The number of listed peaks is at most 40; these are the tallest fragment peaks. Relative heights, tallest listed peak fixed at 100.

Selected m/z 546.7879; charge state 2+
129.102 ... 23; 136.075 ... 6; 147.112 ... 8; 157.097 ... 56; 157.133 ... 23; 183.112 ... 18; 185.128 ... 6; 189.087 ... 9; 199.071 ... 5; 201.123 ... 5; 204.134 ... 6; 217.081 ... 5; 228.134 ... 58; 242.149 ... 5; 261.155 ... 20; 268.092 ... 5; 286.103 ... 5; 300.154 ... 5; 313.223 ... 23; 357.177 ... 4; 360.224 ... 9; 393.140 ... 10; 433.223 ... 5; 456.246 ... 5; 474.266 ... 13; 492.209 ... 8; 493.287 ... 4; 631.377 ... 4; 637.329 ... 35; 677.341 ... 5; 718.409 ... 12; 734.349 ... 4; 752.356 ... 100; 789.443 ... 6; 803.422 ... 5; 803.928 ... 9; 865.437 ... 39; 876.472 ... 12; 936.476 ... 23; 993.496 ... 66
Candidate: VGAIDYNVNK
Certainty: high
Modifications: none | Error: +0.1 ppm | Share of listed intensity explained: 79% | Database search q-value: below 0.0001 | Neutral mass: 1091.561 Da | Stretches of unproven order: none
Ions assigned: 147.112 y1; 261.155 y2; 360.224 y3; 474.266 y4; 637.329 y5; 752.356 y6; 865.437 y7; 433.223 y7++; 936.476 y8; 993.496 y9; 157.097 b2; 228.134 b3; 456.246 b5; 734.349 y6-H2O; 129.102 a2; 157.133 int AI-CO; 185.128 int AI; 242.149 int GAI; 300.154 int AID; 357.177 int GAID; 393.140 int DYN; 492.209 int DYNV; 136.075 imm Y

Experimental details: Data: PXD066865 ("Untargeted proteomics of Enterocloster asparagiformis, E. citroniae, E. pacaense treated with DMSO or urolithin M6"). The sample: material: cell lysate; treatment: vehicle (DMSO); time: 4 h. For digestion, trypsin was used. MS used: Orbitrap Fusion.